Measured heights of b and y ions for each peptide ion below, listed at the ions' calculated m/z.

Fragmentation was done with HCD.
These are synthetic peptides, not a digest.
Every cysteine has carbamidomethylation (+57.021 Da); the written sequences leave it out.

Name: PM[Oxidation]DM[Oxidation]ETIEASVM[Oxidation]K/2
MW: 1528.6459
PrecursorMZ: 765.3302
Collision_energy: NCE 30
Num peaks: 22
147.1128 240 y1
245.0954 769 b2
294.1482 999 y2
360.1224 310 b3
393.2166 200 y3
480.2487 470 y4
507.1578 190 b4
551.2858 470 y5
636.2004 340 b5
680.3284 519 y6
716.8038 100 y12^2
737.2480 240 b6
793.4124 310 y7
850.3321 350 b7
894.4601 340 y8
979.3747 250 b8
1023.5027 250 y9
1050.4119 250 b9
1137.4438 120 b10
1170.5381 130 y10
1236.5122 70 b11
1285.5651 350 y11

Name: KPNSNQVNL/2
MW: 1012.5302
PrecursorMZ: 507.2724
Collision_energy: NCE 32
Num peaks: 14
132.1019 120 y1
214.1186 70 b4^2
226.1550 50 b2
246.1448 310 y2
271.1401 100 b5^2
335.1694 190 b6^2
340.1979 40 b3
345.2133 10 y3
384.7036 30 b7^2
427.2299 30 b4
541.2729 190 b5
669.3315 999 b6
768.3999 539 b7
882.4428 180 b8

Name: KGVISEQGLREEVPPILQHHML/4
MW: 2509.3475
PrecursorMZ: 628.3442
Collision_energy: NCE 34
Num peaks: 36
132.1019 160 y1
186.1237 30 b2
243.1577 10 b5^2
263.1424 60 y2
285.1921 40 b3
333.1630 10 y5^2
389.7051 40 y6^2
398.2762 40 b4
400.2013 170 y3
442.9052 10 b12^3
446.2471 10 y7^2
485.3082 10 b5
494.7735 40 y8^2
508.2790 20 b14^3
534.8116 20 b10^2
537.2602 110 y4
543.2999 200 y9^2
571.3152 20 y14^3
578.3246 20 b16^3
599.3329 40 b11^2
614.3508 70 b6
657.3553 20 y11^2
663.8542 609 b12^2
665.3188 60 y5
704.3918 50 b19^3
713.3884 999 b13^2
742.4094 20 b7
750.0781 10 b20^3
761.9149 60 b14^2
778.4028 140 y6
810.4412 40 b15^2
866.9832 60 b16^2
891.4869 30 y7
988.5397 70 y8
1057.0466 20 y18^2
1085.5924 30 y9

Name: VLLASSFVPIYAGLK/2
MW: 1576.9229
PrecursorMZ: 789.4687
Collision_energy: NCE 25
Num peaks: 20
213.1598 559 b2
317.2183 50 y3
326.2438 450 b3
388.2554 50 y4
397.2809 270 b4
484.3130 90 b5
551.3188 60 y5
571.3450 60 b6
591.3319 10 y11^2
683.3925 190 y13^2
718.4134 120 b7
739.9345 40 y14^2
761.4556 999 y7
817.4818 160 b8
860.5240 490 y8
1007.5924 460 y9
1094.6245 509 y10
1181.6565 859 y11
1252.6936 589 y12
1365.7777 240 y13

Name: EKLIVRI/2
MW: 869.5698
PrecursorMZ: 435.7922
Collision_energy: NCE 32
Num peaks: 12
132.1019 20 y1
258.1448 40 b2
288.2030 80 y2
370.2449 130 b6^2
371.2289 70 b3
371.2709 70 y6^2
387.2714 430 y3
484.3130 10 b4
500.3555 769 y4
613.4396 999 y5
739.4825 10 b6
741.5345 20 y6

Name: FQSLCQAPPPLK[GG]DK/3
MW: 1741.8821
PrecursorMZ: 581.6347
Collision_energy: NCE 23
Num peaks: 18
276.1343 80 b2
357.7109 10 y5^2
363.1663 10 b3
406.2372 80 y6^2
454.7636 999 y7^2
476.2504 20 b4
490.2822 30 y8^2
504.2776 10 y3
617.3617 10 y4
634.3268 20 y10^2
636.2810 50 b5
714.4145 150 y5
734.3848 100 y12^2
764.3396 170 b6
811.4672 350 y6
835.3767 240 b7
908.5200 629 y7
979.5571 40 y8

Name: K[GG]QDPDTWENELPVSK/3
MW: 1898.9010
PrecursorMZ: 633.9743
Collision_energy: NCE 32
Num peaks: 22
147.1128 50 y1
215.6366 10 y4^2
234.1448 310 y2
333.2133 50 y3
371.2037 110 b2
393.7214 10 y7^2
400.1827 30 b6^2
430.2660 999 y4
486.2307 270 b3
493.2223 20 b7^2
543.3501 260 y5
557.7437 10 b8^2
583.2834 30 b4
672.3926 120 y6
679.2864 40 b10^2
698.3104 140 b5
786.4356 430 y7
799.3581 500 b6
915.4782 290 y8
985.4374 150 b7
1101.5575 30 y9
1114.4800 50 b8

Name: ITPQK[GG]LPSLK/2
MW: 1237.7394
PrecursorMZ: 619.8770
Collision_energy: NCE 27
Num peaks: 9
147.1128 10 y1
215.1390 60 b2
444.2816 50 y4
512.8111 999 y8^2
557.3657 20 y5
563.3350 80 y9^2
799.5036 30 y6
927.5622 10 y7
1024.6150 170 y8

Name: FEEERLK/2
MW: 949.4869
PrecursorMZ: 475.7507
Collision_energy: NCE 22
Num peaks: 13
147.1128 90 y1
260.1969 30 y2
277.1183 470 b2
337.6952 120 y5^2
402.2165 180 y6^2
406.1609 70 b3
416.2980 80 y3
535.2035 30 b4
545.3406 180 y4
674.3832 999 y5
691.3046 60 b5
803.4258 270 y6
804.3887 160 b6

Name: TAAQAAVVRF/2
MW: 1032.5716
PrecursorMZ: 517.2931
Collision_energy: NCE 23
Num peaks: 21
166.0863 30 y1
173.0921 509 b2
244.1292 260 b3
322.1874 190 y2
372.1878 290 b4
395.7321 140 y7^2
421.2558 250 y3
431.2507 440 y8^2
434.7536 330 b9^2
443.2249 240 b5
466.7693 30 y9^2
514.2620 110 b6
520.3242 320 y4
591.3613 719 y5
613.3304 100 b7
662.3984 999 y6
712.3988 40 b8
790.4570 400 y7
861.4941 549 y8
868.4999 20 b9
932.5312 30 y9

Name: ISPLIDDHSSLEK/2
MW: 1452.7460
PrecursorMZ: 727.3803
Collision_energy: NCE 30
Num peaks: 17
147.1128 80 y1
201.1234 70 b2
276.1554 30 y2
298.1761 50 b3
411.2602 50 b4
476.2715 10 y4
522.2538 80 y9^2
563.3035 40 y5
578.7958 70 y10^2
627.3223 999 y11^2
670.8383 220 y12^2
700.3624 70 y6
815.3893 80 y7
930.4163 210 y8
1043.5004 250 y9
1156.5845 60 y10
1253.6372 120 y11